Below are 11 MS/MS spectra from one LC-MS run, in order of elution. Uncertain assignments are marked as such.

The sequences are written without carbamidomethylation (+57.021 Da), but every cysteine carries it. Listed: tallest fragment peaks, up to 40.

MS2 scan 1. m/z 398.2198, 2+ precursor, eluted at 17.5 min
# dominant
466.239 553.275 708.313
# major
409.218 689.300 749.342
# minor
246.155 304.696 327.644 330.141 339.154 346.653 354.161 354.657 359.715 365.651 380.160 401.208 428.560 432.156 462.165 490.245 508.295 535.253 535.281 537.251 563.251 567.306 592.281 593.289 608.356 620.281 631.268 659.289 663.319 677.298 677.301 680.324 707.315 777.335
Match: not identified
Measured neutral mass: 794.425 Da

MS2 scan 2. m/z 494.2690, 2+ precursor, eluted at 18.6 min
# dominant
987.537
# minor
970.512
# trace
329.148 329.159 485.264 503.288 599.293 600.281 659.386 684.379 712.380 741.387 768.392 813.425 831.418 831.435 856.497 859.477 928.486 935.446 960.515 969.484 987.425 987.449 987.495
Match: unknown
Measured neutral mass: 986.523 Da

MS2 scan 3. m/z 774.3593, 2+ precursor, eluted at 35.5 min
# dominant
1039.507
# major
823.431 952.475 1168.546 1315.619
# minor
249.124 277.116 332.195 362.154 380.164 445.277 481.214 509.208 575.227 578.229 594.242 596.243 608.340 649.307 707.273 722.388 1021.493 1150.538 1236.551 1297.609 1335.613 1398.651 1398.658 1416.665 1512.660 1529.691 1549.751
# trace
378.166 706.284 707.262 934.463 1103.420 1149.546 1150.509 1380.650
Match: MTTPPDDVVEAMNK (prob. 60%); else anything else (prob. 40%)
Measured neutral mass: 1546.704 Da
Peak identities: 1315.619 = y12, 1416.665 = y13, 1297.609 = y12-H2O, 649.307 = y12-H2O^2, 1398.658 = y13-H2O
Likely also present: MTFESQTNYLNAK/2 at m/z 773.86, with 332.195 = y3, 380.164 = b3, 445.277 = y4, 509.208 = b4, 596.243 = b5, 608.340 = y5, 722.388 = y6, 823.431 = y7

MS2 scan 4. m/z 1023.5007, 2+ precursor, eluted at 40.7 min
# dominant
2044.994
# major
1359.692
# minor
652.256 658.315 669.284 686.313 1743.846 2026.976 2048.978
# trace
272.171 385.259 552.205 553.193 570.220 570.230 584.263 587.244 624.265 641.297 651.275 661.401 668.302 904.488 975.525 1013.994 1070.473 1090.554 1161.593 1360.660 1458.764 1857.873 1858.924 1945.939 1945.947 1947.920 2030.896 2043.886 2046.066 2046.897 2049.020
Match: no reliable match
Measured neutral mass: 2044.987 Da
A peptide near this m/z would explain some peaks: VSNNNGVPTADAGADYIIPR/2 at m/z 1022.52, with 272.171 = y2, 385.259 = y3, 661.401 = y5, 904.488 = y8, 975.525 = y9, 1090.554 = y10, 1161.593 = y11, 1359.692 = y13, 1458.764 = y14

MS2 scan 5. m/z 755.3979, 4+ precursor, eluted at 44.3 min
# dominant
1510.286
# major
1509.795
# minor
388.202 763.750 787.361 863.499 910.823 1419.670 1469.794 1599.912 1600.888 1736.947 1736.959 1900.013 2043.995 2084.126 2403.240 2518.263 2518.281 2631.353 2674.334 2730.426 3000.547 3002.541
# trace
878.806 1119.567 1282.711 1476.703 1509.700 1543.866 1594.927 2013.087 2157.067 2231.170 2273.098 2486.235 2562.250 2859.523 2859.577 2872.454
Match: unknown
Measured neutral mass: 3017.562 Da

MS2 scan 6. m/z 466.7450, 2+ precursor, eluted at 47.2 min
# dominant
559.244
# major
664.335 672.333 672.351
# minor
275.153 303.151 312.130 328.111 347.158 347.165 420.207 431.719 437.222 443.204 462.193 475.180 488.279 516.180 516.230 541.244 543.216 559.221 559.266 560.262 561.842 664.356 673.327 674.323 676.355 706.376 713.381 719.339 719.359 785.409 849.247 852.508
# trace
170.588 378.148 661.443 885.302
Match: not identified
Measured neutral mass: 931.475 Da

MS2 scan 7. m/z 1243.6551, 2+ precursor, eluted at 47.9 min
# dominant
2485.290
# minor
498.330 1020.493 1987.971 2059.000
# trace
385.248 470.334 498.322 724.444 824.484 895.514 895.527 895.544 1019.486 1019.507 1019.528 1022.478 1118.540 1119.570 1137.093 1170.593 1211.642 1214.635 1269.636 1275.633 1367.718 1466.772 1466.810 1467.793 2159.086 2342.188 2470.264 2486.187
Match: no peptide assigned
Measured neutral mass: 2485.296 Da
A peptide near this m/z would explain some peaks: TLIVAPQTAGCVGVVPM[Oxidation]QCLQVK/2 at m/z 1243.14, with 498.330 = b5, 824.484 = b8, 895.527 = b9, 1019.507 = y8, 1211.642 = b12, 1466.810 = b15, 1987.971 = y18

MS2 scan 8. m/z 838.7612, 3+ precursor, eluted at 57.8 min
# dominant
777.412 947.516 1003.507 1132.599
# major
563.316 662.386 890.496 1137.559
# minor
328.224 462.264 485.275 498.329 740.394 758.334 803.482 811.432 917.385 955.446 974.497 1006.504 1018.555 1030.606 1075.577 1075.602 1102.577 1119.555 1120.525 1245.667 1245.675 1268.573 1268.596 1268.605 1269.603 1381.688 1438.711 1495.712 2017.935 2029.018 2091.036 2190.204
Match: no reliable match
Measured neutral mass: 2513.262 Da
A peptide near this m/z would explain some peaks: LGVTNPGTAYYMLGGAGLDVTSVTR/3 at m/z 838.42, with 462.264 = y4, 485.275 = b5, 563.316 = y5, 662.386 = y6, 740.394 = b8, 777.412 = y7, 811.432 = b9, 890.496 = y8, 947.516 = y9, 974.497 = b10, 1018.555 = y10, 1075.577 = y11, 1132.599 = y12, 1137.559 = b11, 1245.675 = y13, 1268.596 = b12, 1381.688 = b13, 1438.711 = b14, 2029.018 = y20

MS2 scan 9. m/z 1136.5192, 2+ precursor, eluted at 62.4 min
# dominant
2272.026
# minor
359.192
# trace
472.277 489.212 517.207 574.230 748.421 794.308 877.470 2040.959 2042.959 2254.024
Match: unknown
Measured neutral mass: 2271.024 Da

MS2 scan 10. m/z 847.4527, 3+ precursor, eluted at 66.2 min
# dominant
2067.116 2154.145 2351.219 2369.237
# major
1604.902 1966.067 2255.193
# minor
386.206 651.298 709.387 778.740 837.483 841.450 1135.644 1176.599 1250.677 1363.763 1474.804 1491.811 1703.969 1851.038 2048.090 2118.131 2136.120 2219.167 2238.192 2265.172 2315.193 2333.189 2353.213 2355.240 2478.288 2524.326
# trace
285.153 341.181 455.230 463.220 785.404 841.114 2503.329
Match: no peptide assigned
Measured neutral mass: 2539.336 Da
A peptide near this m/z would explain some peaks: AVNTSTDFVIQLDNAIKNSYVVK/3 at m/z 847.12, with 285.153 = b3, 386.206 = b4, 709.387 = y6, 837.483 = y7, 1135.644 = y10, 1250.677 = y11, 1363.763 = y12, 1491.811 = y13, 1604.902 = y14, 1703.969 = y15, 1851.038 = y16, 1966.067 = y17, 2067.116 = y18, 2154.145 = y19, 2255.193 = y20, 2369.237 = y21

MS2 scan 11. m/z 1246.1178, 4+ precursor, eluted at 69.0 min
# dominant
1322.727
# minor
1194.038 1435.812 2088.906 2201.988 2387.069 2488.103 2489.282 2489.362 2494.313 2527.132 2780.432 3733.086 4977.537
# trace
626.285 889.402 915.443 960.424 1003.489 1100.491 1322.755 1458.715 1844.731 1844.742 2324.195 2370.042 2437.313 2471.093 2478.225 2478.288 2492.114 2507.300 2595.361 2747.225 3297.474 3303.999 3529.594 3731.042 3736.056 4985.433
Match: unidentified
Measured neutral mass: 4980.442 Da

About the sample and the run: Sample species: Chryseobacterium nematophagum. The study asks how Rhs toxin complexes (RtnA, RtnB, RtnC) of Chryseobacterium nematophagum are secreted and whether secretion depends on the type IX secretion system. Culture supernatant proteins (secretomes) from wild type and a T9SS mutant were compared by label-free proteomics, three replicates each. Overnight culture supernatants were filtered and proteins precipitated with TCA, then digested with trypsin by FASP. Peptides were run by nanoLC on a C18 Aurora column coupled to a timsTOF HT in DDA-PASEF mode. The sample: material: culture supernatant (secreted proteins); genotype: wild type; time: overnight culture; extract: TCA precipitation. Cleaved with trypsin. Acquired on timsTOF HT.